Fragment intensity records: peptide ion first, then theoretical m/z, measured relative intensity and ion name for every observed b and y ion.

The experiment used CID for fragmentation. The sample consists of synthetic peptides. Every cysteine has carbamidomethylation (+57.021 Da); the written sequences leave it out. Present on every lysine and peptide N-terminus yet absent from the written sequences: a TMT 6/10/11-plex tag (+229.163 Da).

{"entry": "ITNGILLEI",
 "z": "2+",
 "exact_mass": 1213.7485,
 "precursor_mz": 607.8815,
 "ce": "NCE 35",
 "data": [[261.1445,26,"y2"],[343.2543,9,"b1"],[374.2286,21,"y3"],[444.3019,6,"b2"],[487.3126,24,"y4"],[558.3448,21,"b3"],[600.3967,6,"y5"],[728.4504,44,"b5"],[771.4611,6,"y7"],[841.5345,65,"b6"],[872.5088,12,"y8"],[954.6185,100,"b7"],[1083.6611,6,"b8"]]}

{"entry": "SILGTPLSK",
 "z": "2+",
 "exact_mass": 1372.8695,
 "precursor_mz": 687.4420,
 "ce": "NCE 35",
 "data": [[317.2022,20,"b1"],[376.2757,10,"y1"],[430.2863,34,"b2"],[463.3078,15,"y2"],[543.3704,40,"b3"],[576.3918,4,"y3"],[600.3918,29,"b4"],[673.4446,100,"y4"],[701.4395,36,"b5"],[774.4922,15,"y5"],[831.5137,60,"y6"],[911.5764,9,"b7"],[944.5978,42,"y7"],[998.6083,5,"b8"],[1057.6819,11,"y8"]]}

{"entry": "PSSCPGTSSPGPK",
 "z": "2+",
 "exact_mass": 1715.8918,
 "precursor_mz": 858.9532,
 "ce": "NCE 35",
 "data": [[376.2757,7,"y1"],[414.2550,7,"b2"],[473.3285,33,"y2"],[501.2870,12,"b3"],[530.3500,13,"y3"],[627.4027,100,"y4"],[661.3177,45,"b4"],[714.4348,22,"y5"],[758.3704,2,"b5"],[801.4668,17,"y6"],[815.3919,16,"b6"],[902.5145,8,"y7"],[916.4396,14,"b7"],[959.5359,8,"y8"],[1003.4716,21,"b8"],[1056.5887,75,"y9"],[1090.5037,50,"b9"],[1187.5564,1,"b10"],[1216.6194,13,"y10"],[1244.5779,13,"b11"],[1303.6514,7,"y11"],[1341.6306,2,"b12"],[1390.6833,3,"y12"]]}

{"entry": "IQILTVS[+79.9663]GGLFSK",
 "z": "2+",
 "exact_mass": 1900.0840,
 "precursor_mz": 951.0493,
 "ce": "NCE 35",
 "data": [[343.2543,12,"b1"],[376.2757,23,"y1"],[419.2552,1,"y6(2+)"],[463.3078,13,"y2"],[471.3128,22,"b2"],[502.7544,2,"y7(2+)"],[552.2886,2,"y8(2+)"],[584.3969,25,"b3"],[602.8124,5,"y9(2+)"],[610.3762,16,"y3"],[659.3545,1,"y10(2+)"],[697.4810,39,"b4"],[723.4603,11,"y4"],[780.4817,17,"y5"],[798.5287,26,"b5"],[837.5032,100,"y6"],[897.5970,36,"b6"],[1004.5015,17,"y7"],[1064.5955,2,"b7"],[1103.5699,5,"y8"],[1121.6169,1,"b8"],[1178.6383,1,"b9"],[1204.6177,16,"y9"],[1291.7224,6,"b10"],[1317.7017,10,"y10"],[1430.7858,4,"y11"],[1438.7909,5,"b11"],[1525.8229,6,"b12"],[1558.8444,2,"y12"]]}

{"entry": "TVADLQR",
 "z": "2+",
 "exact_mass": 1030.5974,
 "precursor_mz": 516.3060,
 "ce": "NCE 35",
 "data": [[175.1190,9,"y1"],[303.1775,3,"y2"],[331.2179,5,"b1"],[416.2616,83,"y3"],[430.2863,6,"b2"],[501.3234,7,"b3"],[531.2885,2,"y4"],[602.3256,4,"y5"],[616.3503,100,"b4"],[701.3940,7,"y6"],[729.4344,11,"b5"],[857.4930,11,"b6"]]}